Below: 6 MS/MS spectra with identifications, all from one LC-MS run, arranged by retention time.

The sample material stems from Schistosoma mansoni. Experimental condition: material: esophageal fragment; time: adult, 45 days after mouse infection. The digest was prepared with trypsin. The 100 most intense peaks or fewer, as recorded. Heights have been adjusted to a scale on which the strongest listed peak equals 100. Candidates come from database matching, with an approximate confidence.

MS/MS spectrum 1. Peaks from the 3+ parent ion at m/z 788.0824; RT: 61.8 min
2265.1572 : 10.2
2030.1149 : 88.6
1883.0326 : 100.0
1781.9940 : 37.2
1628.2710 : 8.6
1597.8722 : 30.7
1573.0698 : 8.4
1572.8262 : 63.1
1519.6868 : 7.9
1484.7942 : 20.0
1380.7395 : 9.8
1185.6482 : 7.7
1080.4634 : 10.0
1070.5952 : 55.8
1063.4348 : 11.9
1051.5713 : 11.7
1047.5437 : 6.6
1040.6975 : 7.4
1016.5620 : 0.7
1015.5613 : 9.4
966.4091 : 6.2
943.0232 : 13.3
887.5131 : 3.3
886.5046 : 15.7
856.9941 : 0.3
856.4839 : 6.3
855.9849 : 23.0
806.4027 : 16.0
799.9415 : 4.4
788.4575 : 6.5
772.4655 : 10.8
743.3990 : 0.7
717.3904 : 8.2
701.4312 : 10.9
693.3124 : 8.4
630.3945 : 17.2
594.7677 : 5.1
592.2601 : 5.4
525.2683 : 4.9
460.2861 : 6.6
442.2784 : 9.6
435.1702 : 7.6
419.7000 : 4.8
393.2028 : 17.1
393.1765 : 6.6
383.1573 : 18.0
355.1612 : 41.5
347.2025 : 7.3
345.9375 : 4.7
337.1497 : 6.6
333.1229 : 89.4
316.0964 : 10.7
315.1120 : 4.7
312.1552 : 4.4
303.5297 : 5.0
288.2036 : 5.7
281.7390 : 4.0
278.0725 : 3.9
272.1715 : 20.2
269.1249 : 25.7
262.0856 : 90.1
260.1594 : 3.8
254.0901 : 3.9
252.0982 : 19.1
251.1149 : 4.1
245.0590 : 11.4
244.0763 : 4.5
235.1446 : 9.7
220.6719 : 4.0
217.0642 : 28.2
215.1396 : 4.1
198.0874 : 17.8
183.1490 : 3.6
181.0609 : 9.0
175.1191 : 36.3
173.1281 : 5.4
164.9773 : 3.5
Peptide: M(+15.99)NAFTALLSGRNPSNAAGLITAR [0.99]
Monoisotopic mass: 2361.2223 Da
Precursor error: +1.3 ppm
Explained intensity: 61%
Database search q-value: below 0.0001
Stretches of unproven order: M1-N2, S9-N12, P13-S14, G18-L19, T21-A22
Assignments: 175.12 (y1), 198.09 (b2-CH4SO), 215.14 (IT internal), 244.08 (b2-H2O), 245.06 (b2-NH3), 262.09 (b2), 269.12 (b3-CH4SO), 315.11 (b3-H2O), 316.10 (b3-NH3), 333.12 (b3), 347.20 (y3), 442.28 (y4-H2O), 460.29 (y4), 630.39 (y6), 701.43 (y7), 772.47 (y8), 855.98 (y17++), 856.48 (y17++ iso1), 886.50 (y9), 887.51 (y9 iso1), 1015.56 (y20++), 1070.60 (y11), 1380.74 (y14-NH3), 1484.79 (y15), 1597.87 (y16), 1781.99 (y18), 1883.03 (y19), 2030.11 (y20)

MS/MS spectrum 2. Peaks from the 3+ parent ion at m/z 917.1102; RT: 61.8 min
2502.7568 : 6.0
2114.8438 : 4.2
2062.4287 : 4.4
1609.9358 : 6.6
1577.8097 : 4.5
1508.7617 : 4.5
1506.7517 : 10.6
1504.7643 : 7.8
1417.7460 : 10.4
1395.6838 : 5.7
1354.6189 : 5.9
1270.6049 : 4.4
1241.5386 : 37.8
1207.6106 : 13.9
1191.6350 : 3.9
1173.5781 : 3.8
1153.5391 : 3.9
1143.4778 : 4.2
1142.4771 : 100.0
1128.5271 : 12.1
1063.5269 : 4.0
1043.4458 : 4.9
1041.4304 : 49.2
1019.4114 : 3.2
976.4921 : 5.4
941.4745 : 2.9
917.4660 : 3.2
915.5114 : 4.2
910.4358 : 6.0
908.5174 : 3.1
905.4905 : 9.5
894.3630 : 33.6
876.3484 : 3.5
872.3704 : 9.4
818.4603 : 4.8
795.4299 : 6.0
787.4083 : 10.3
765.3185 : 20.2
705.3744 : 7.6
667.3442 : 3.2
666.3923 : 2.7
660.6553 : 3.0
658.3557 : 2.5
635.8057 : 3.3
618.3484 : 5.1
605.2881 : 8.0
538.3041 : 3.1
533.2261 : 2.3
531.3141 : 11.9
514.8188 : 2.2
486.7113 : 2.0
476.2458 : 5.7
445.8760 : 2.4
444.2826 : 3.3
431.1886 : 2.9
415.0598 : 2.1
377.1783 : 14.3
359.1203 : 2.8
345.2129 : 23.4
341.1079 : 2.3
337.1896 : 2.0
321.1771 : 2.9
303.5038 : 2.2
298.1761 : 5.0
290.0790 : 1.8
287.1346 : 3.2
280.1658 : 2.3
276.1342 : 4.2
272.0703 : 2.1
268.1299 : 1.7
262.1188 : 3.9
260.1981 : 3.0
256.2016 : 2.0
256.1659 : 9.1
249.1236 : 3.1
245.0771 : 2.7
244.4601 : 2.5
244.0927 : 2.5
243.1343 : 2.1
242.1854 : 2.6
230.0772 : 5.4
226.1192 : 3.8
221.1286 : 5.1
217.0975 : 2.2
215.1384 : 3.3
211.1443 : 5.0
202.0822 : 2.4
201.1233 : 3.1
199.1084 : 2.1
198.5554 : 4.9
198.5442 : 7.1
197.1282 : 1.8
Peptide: ELKPQQALENDELVTFEC(+57.02)EVSDR [0.90]
Monoisotopic mass: 2748.2912 Da
Precursor error: +6.4 ppm
Explained intensity: 55%
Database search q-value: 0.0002
Stretches of unproven order: E1-L2, K3-A7, E9-E12, S21-R23
Assignments: 201.12 (VT internal), 202.08 (ND-CO internal), 215.14 (a2), 221.13 (TF-CO internal), 226.12 (PQ internal), 230.08 (ND internal), 242.19 (LK internal), 243.13 (b2), 244.09 (EN internal), 245.08 (DE internal), 249.12 (TF internal), 272.07 (EC(+57.02)-H2O internal), 290.08 (EC(+57.02) internal), 341.11 (END-H2O internal), 359.12 (END internal), 377.18 (y3), 476.25 (y4), 605.29 (y5), 667.34 (PQQALE internal), 765.32 (y6), 795.43 (b7), 876.35 (y7-H2O), 894.36 (y7), 908.52 (b8), 1041.43 (y8), 1128.53 (b19-H2O++), 1142.48 (y9), 1143.48 (y9 iso1), 1241.54 (y10), 1354.62 (y11), 1395.68 (b12), 1508.76 (b13)

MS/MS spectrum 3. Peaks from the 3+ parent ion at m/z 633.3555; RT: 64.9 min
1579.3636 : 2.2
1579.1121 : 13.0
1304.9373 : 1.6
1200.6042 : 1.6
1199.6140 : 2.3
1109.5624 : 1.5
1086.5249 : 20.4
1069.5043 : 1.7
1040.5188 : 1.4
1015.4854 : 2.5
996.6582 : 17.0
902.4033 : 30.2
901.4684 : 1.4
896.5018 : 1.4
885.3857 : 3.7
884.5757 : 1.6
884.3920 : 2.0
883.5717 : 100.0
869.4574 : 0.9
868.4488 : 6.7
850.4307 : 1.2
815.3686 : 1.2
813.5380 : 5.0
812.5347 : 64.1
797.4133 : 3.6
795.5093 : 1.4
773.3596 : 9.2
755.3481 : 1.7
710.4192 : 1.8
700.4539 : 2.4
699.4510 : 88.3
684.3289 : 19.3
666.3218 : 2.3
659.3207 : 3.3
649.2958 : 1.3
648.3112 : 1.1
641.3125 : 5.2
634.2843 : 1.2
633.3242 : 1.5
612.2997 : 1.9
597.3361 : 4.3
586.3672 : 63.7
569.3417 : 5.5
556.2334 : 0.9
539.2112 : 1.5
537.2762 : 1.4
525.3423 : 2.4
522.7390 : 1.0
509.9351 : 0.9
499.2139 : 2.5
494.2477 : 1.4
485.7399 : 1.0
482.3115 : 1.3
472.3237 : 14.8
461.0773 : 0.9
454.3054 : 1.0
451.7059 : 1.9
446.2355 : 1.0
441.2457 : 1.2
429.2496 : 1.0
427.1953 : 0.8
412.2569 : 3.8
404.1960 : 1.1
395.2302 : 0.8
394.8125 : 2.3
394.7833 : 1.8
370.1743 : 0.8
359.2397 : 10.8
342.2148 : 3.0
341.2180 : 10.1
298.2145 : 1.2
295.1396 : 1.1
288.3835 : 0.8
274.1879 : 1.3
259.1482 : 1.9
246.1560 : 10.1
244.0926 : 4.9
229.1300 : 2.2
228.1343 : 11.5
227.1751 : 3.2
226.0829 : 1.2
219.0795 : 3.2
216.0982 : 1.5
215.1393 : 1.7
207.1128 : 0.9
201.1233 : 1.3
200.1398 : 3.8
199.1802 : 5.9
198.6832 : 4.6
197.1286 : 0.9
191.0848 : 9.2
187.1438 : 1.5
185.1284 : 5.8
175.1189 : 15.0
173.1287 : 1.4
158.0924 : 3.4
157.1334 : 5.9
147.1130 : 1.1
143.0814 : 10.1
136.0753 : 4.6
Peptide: SMKGPGTNELAIINILAR [0.99]
Monoisotopic mass: 1897.0455 Da
Precursor error: -0.4 ppm
Explained intensity: 82%
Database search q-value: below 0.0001
Stretches of unproven order: S1-M2, K3-G4, P5-T7
Assignments: 157.13 (LA-CO internal), 158.09 (y1-NH3), 175.12 (y1), 185.13 (LA internal), 191.08 (a2), 199.18 (II-CO internal), 200.14 (IN-CO internal), 216.10 (TN internal), 219.08 (b2), 226.08 (NE-H2O internal), 227.18 (II internal), 228.13 (IN internal), 229.13 (y2-NH3), 244.09 (NE internal), 246.16 (y2), 298.21 (LAI internal), 341.22 (IIN internal), 342.21 (y3-NH3), 359.24 (y3), 370.17 (PGTN internal), 404.20 (b4), 412.26 (AIIN internal), 451.71 (b9++), 454.31 (IINI internal), 472.32 (y4), 499.21 (PGTNE internal), 569.34 (y5-NH3), 586.37 (y5), 612.30 (PGTNEL internal), 641.31 (b7-H2O), 659.32 (b7), 699.45 (y6), 700.45 (y6 iso1), 755.35 (b8-H2O), 773.36 (b8), 795.51 (y7-NH3), 812.53 (y7), 813.54 (y7 iso1), 883.57 (y8), 884.39 (b9-H2O), 884.58 (y8 iso1), 902.40 (b9), 996.66 (y9), 1015.49 (b10), 1069.50 (b11-NH3), 1086.52 (b11), 1199.61 (b12)

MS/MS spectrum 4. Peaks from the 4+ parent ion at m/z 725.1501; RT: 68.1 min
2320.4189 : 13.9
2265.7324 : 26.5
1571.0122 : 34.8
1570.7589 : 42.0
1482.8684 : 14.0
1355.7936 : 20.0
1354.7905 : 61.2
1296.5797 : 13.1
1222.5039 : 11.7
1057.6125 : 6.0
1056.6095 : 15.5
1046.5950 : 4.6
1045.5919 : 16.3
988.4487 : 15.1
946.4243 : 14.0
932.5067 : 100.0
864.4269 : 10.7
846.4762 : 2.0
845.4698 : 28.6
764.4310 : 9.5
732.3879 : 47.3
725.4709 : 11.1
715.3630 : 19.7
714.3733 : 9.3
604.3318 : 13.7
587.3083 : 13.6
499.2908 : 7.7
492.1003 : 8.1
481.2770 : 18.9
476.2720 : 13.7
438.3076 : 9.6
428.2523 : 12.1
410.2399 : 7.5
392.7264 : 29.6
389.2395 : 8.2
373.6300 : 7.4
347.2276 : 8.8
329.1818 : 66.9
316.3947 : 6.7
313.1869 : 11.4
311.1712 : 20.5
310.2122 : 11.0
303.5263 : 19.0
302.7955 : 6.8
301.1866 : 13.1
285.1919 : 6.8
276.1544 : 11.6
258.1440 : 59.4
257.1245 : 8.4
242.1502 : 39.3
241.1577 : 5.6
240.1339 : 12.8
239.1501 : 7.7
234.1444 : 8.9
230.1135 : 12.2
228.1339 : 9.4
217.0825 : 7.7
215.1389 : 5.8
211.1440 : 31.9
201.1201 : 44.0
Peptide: SVAAVAVTDSEGSQLKPLVISIQQSIEK [0.99]
Monoisotopic mass: 2896.5757 Da
Precursor error: -1.5 ppm
Explained intensity: 64%
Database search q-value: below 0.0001
Protein: Ribonucloprotein (G4LXZ2)
Organism: Schistosoma mansoni
Stretches of unproven order: S1-A3, V7-L15, P17-V19, E27-K28
Assignments: 211.14 (PL internal), 217.08 (TD internal), 240.13 (b3-H2O), 242.15 (QL internal), 257.12 (QQ internal), 258.14 (b3), 276.15 (y2), 301.19 (a4), 310.21 (PLV internal), 311.17 (b4-H2O), 313.19 (AAVA internal), 329.18 (b4), 389.24 (y3), 410.24 (b5-H2O), 428.25 (b5), 438.31 (KPLV internal), 476.27 (y4), 481.28 (b6-H2O), 499.29 (b6), 587.31 (y5-NH3), 604.33 (y5), 714.37 (y6-H2O), 715.36 (y6-NH3), 732.39 (y6), 845.47 (y7), 846.48 (y7 iso1), 932.51 (y8), 1045.59 (y9), 1046.60 (y9 iso1), 1354.79 (y12), 1355.79 (y12 iso1), 1482.87 (y13)

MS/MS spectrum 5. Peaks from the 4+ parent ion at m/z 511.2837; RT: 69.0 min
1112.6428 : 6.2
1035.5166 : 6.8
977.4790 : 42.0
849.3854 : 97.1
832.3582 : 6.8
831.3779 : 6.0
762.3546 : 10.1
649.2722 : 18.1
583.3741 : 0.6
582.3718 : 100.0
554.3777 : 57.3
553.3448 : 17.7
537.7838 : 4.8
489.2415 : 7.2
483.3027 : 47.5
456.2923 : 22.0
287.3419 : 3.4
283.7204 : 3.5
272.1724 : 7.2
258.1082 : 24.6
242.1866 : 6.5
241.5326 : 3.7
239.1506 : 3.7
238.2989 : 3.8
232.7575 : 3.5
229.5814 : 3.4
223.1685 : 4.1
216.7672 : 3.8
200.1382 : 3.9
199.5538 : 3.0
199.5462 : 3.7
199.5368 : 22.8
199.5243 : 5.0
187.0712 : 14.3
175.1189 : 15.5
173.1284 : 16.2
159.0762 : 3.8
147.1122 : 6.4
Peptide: VRLNVLADALKSIC(+57.02)NAER [0.90]
Monoisotopic mass: 2041.1102 Da
Precursor error: -2.2 ppm
Explained intensity: 75%
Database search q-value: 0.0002
Protein: Putative 30s ribosomal protein S8 (G4VGR1)
Organism: Schistosoma mansoni
Stretches of unproven order: V1-N4, L6-L10, N15-E17
Assignments: 159.08 (AD-CO internal), 175.12 (y1), 187.07 (AD internal), 239.15 (b2-NH3), 242.19 (LK internal), 258.11 (ADA internal), 483.30 (b4), 489.24 (y4), 554.38 (a5), 582.37 (b5), 583.37 (b5 iso1), 649.27 (y5), 762.35 (y6), 831.38 (y7-H2O), 832.36 (y7-NH3), 849.39 (y7), 977.48 (y8)

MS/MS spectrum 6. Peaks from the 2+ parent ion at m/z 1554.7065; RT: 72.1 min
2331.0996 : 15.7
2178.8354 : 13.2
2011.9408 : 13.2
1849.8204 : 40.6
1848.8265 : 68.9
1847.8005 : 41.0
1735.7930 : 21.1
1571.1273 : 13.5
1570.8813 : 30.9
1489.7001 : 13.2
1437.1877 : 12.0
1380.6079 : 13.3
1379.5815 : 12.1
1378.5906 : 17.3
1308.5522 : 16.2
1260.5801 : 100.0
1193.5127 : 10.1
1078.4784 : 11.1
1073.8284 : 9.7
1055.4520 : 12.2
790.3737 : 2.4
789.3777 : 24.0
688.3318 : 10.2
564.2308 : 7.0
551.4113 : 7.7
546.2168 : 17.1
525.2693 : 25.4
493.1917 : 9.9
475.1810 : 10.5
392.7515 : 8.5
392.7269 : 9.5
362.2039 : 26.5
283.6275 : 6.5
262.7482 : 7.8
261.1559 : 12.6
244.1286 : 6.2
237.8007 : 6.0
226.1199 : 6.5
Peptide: DFETAITHYDNAIELDPTC(+57.02)ITYYTNK [0.90]
Monoisotopic mass: 3107.4070 Da
Precursor error: -2.7 ppm
Explained intensity: 58%
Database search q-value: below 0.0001
Protein: Stress-induced-phosphoprotein 1 (G4VPU9)
Organism: Schistosoma mansoni
Stretches of unproven order: D1-T4, I6-Y9, N11-A12, I13-D16, P17-I20, N25-K26
Assignments: 244.13 (y2-NH3), 261.16 (y2), 362.20 (y3), 475.18 (b4-H2O), 493.19 (b4), 525.27 (y4), 546.22 (b5-H2O), 564.23 (b5), 688.33 (y5), 789.38 (y6), 1078.48 (b9), 1193.51 (b10), 1260.58 (y10), 1378.59 (b12), 1848.83 (b16), 1849.82 (b16 iso1)